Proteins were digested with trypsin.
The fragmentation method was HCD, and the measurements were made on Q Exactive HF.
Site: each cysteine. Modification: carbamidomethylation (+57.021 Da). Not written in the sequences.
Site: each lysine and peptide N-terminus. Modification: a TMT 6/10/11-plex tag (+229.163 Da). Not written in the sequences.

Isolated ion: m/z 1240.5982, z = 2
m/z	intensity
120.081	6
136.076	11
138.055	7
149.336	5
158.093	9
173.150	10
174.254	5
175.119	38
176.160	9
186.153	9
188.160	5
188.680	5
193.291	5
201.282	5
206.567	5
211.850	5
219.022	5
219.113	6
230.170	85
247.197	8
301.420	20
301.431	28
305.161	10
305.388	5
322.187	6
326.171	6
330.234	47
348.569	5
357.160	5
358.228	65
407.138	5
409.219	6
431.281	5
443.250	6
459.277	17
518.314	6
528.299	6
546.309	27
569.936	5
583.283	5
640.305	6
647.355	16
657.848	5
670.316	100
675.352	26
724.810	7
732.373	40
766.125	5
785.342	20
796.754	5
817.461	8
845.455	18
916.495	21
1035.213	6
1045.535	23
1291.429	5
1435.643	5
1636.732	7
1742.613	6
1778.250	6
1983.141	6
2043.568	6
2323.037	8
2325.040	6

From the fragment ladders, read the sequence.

The precursor at m/z 1240.5982 with charge 2+ has a neutral mass of 2479.182 Da.

Series: y; read from: C-terminus; start: water plus a proton (19.018):
y1 175.119: +156.101 = R
y2 322.187: +147.068 = F
y3 409.219: +87.032 = S
y5 583.283: +174.064 = a gap consistent with S + S
y6 670.316: +87.033 = S
y7 785.342: +115.026 = D
y ion 1435.643: +650.301 = residues not identified by this step
From the last y ion to the whole peptide (MH+): 1044.55 = residues not identified by this step

b ions: N-terminus first, starting mass one proton (1.007):
b1 358.228: +357.221 = Q with the terminal +229.16
b2 459.277: +101.049 = T
b3 546.309: +87.032 = S
b4 675.352: +129.043 = E
b5 732.373: +57.021 = G
b6 845.455: +113.082 = L/I
b7 916.495: +71.040 = A
b8 1045.535: +129.040 = E

Reading, N- to C-terminus: QTSEGLAE[gap 650.301]DS[gap 174.064]SFR (unresolved stretches are given as masses). I and L are not distinguished.

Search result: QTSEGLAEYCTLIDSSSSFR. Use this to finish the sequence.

The gap of 650.301 is YC(cam)TLI, calculated 650.310.
The gap of 174.064 is SS, calculated 174.064.
Calculated mass 2479.174 Da; observed 2479.182 Da.

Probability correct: 0.99
Matched peaks: {"120.081": "imm. F", "136.076": "imm. Y", "158.093": "y1-NH3", "175.119": "y1", "230.170": "tag ion", "305.161": "y2-NH3", "322.187": "y2", "330.234": "a1", "358.228": "b1", "409.219": "y3", "431.281": "a2", "443.250": "internal TLID", "459.277": "b2", "518.314": "a3", "528.299": "b3-H2O", "546.309": "b3", "583.283": "y5", "647.355": "a4", "670.316": "y6", "675.352": "b4", "732.373": "b5", "785.342": "y7", "817.461": "a6", "845.455": "b6", "916.495": "b7", "1045.535": "b8", "1435.643": "y12"}